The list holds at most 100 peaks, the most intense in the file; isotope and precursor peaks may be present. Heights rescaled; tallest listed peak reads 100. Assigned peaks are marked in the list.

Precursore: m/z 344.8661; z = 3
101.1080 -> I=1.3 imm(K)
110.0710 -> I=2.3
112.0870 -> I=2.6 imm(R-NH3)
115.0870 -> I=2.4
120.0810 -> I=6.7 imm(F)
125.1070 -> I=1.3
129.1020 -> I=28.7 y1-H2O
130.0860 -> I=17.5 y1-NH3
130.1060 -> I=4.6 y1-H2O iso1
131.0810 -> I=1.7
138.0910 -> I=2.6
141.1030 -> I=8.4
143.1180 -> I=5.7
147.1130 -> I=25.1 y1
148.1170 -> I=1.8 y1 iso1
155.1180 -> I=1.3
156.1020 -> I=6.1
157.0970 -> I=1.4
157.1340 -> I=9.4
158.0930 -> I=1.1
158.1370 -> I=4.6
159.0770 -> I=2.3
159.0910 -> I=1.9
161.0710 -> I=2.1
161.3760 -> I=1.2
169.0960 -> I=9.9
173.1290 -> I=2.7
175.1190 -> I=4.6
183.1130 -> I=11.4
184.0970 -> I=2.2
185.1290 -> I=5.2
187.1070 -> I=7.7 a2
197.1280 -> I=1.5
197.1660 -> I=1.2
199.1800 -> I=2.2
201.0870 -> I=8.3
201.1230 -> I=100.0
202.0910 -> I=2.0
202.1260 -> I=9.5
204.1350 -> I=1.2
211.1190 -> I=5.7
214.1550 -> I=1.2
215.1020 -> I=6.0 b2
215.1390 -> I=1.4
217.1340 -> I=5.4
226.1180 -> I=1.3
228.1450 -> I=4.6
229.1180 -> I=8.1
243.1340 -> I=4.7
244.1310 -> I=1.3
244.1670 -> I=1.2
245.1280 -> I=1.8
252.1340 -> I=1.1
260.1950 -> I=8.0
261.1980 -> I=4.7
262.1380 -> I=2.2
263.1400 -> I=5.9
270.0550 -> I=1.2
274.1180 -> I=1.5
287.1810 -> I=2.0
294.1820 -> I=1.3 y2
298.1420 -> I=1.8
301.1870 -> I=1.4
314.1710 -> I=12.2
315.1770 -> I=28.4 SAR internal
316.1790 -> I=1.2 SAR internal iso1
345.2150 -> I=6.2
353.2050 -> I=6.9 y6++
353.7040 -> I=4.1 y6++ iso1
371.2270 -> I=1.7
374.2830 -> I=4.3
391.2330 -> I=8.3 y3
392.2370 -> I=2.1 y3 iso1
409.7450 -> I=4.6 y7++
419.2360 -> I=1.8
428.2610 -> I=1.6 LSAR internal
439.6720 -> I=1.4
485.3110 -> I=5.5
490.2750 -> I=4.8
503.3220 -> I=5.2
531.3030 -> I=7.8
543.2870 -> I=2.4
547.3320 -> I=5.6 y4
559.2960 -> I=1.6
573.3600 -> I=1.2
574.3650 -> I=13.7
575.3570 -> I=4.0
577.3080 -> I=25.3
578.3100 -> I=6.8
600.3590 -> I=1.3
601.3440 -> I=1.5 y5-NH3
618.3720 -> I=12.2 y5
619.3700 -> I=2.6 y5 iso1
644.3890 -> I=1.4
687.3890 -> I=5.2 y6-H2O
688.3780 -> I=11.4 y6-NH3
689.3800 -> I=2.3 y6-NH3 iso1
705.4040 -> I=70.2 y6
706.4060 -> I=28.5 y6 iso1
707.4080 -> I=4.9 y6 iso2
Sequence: VDLSARPFK (confident)
PTMs: none
Precursor error: +0.1 ppm
Explained intensity: 44%
Bonds covered: 7 of 8
Species: Neurospora crassa
Neutral mass: 1031.576 Da

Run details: Taxonomy: Neurospora crassa. Sample details: strain: FGSC 2489; genotype: wild type; medium: Vogel's salts, pre-grown on 2% sucrose; treatment: glucomannodextrins; dose: 2 mM; time: 2 minute. Enzyme: trypsin. The data come from Q Exactive.